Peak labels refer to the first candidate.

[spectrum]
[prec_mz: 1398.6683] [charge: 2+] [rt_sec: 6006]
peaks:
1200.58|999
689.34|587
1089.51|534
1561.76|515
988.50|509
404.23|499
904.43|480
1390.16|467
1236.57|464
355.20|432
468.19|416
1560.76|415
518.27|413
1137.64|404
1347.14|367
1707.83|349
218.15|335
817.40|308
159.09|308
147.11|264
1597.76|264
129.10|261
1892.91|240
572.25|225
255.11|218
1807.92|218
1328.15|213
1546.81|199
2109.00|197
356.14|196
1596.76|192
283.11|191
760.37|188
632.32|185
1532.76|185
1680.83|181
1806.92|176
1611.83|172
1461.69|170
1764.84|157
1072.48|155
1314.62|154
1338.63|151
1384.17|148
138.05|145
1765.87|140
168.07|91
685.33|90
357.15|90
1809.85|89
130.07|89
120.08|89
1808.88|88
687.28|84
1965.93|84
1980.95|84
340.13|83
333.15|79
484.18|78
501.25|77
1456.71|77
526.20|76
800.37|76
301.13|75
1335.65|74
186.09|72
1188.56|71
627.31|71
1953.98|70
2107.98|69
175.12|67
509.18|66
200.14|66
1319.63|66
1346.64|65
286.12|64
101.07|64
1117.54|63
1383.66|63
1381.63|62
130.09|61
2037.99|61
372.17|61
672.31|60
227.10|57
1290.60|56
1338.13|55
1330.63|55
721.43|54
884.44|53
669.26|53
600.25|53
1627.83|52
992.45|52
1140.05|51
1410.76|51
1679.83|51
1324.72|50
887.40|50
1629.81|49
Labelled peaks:
689.34  y6
1089.51  y11
1561.76  b14 13C
404.23  y3
904.43  y9
1390.16  prec-17^2
1236.57  y12
1560.76  b14
518.27  y4
1707.83  b15
218.15  y2
817.40  b8
159.09  W immonium
147.11  y1
129.10  y1-18
1892.91  b17
2109.00  y19-18
760.37  y7
632.32  y5
1532.76  a14
1764.84  b16
1072.48  y11-17
357.15  int. AGNN
120.08  F immonium
333.15  int. FGQ
501.25  y4-17
800.37  y8-17
301.13  int. NW
186.09  int. GQ
200.14  y2-18
1346.64  y25-17^2
286.12  int. GNN
101.07  Q immonium
130.09  y1-17
372.17  int. NWA
672.31  y6-17
1679.83  a15
887.40  y9-17
Shortlist:
* SGAFGHLFRPDN[Deamidated]FIFGQSGAGNNWAK (0.90)
Mods: deamidation on N12 | Molecular formula: C128H178N36O36 | Intensity explained: 49% | Organism: Homo sapiens | Precursor neutral mass: 2795.322 Da | Order taken from the database: S1-F8, R9-I14, S18-G19

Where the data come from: Derived from Homo sapiens. Cleavage enzyme: trypsin. Tandem mass spectra were obtained by HCD.